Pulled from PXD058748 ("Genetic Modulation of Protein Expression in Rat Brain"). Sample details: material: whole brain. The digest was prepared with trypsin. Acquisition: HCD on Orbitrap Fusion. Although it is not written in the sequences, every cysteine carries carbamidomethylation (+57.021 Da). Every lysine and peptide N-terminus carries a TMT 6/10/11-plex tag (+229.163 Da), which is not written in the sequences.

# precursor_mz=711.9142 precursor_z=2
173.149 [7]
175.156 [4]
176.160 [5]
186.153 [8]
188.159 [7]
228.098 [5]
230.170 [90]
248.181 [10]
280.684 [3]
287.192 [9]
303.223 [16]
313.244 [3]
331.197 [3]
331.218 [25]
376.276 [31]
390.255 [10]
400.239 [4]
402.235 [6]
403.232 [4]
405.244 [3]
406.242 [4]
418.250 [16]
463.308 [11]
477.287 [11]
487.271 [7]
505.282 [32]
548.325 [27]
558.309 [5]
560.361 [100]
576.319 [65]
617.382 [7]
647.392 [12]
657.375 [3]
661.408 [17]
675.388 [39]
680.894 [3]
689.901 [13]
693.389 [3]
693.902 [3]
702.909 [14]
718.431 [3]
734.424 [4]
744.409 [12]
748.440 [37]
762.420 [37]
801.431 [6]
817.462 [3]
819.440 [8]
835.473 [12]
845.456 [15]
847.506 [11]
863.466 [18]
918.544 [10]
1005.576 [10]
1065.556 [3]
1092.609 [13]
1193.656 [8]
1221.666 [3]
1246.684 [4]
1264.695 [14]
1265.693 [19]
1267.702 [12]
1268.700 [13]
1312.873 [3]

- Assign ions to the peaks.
  - 376.28: y_1 +K
- 463.31: y_2 +S
- 560.36: y_3 +P
- 661.41: y_4 +T
- 748.44: y_5 +S
- 847.51: y_6 +V
- 918.54: y_7 +A
- 1005.58: y_8 +S
- 1092.61: y_9 +S
- 331.22: b_1 +T
- 418.25: b_2 +S
- 505.28: b_3 +S
- 576.32: b_4 +A
- 675.39: b_5 +V
- 762.42: b_6 +S
- 863.47: b_7 +T
- 400.24: b_2-H2O
- 487.27: b_3-H2O
- 558.31: b_4-H2O
- 657.38: b_5-H2O
- 744.41: b_6-H2O
- 845.46: b_7-H2O
- 303.22: a_1
- 390.26: a_2
- 477.29: a_3
- 548.33: a_4
- 647.39: a_5
- 734.42: a_6
- 835.47: a_7
- 702.91: precursor-H2O++
- 230.17: cleaved tag

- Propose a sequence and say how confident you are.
  TSSAVSTPSK 99%

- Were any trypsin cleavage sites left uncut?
  The peptide contains none.

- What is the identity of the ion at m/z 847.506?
  Ion: y_6. m/z: 847.506. Corresponds to the last 6 residues (VSTPSK), charge 1+.

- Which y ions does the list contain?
  y1, y2, y3, y4, y5, y6, y7, y8 and y9.

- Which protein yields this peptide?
  RNA binding motif protein 27 (Rbm27, A0ABK0L4J7), residues 869 to 878 (not unique: other genes encoding it, 1).